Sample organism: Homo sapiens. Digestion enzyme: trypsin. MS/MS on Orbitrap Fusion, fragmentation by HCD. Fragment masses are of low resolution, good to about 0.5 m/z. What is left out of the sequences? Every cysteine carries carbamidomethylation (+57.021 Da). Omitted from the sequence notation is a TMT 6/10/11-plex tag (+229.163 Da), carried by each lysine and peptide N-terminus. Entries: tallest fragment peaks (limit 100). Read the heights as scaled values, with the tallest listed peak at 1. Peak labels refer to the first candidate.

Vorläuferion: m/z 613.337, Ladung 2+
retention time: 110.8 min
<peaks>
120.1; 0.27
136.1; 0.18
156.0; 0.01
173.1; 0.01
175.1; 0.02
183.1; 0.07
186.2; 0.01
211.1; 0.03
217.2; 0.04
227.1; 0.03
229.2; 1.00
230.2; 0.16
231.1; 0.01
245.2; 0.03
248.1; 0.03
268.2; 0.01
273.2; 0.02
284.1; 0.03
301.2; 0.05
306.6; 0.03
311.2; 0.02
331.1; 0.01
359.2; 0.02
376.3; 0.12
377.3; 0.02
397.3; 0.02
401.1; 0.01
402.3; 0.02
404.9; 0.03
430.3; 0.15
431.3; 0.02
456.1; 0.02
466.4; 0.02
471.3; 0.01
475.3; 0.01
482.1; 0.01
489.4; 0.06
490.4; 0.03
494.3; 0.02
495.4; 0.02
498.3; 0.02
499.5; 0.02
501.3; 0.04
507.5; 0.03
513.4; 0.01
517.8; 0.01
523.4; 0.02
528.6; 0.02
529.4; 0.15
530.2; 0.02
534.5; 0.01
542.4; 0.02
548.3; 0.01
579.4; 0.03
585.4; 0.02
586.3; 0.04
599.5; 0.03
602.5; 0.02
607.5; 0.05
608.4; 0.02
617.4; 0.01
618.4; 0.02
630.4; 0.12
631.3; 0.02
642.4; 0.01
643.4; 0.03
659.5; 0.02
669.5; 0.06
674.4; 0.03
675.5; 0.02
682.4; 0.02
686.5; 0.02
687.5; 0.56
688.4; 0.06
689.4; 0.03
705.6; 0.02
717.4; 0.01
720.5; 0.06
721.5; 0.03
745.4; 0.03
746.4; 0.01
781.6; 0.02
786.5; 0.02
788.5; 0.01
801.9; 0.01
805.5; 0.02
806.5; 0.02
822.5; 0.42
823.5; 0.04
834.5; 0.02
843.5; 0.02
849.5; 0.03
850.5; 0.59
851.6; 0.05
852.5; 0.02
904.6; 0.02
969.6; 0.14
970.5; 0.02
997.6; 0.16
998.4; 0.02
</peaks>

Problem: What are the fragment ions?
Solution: 229.2 y2 +PL | 376.3 y3 +F | 301.2 b1 +A | 430.3 b2 +E | 529.4 b3 +V | 630.4 b4 +T | 687.5 b5 +G | 850.5 b6 +Y | 997.6 b7 +F | 211.1 y2-H2O | 669.5 b5-H2O | 402.3 a2 | 501.3 a3 | 602.5 a4 | 659.5 a5 | 822.5 a6 | 969.6 a7 | 120.1 Imm-F | 136.1 Imm-Y | 377.3 y3 isotope | 431.3 b2 isotope | 530.2 b3 isotope | 631.3 b4 isotope | 688.4 b5 isotope | 851.6 b6 isotope | 998.4 b7 isotope

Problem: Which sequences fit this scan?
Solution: AEVTGYFPL, secure, 99%

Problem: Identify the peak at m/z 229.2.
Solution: Peak m/z 229.2 -> y2: the last 2 residues (PL), charge 1+.

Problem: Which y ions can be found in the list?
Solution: y2 and y3.

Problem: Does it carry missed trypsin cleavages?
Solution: Count: 0.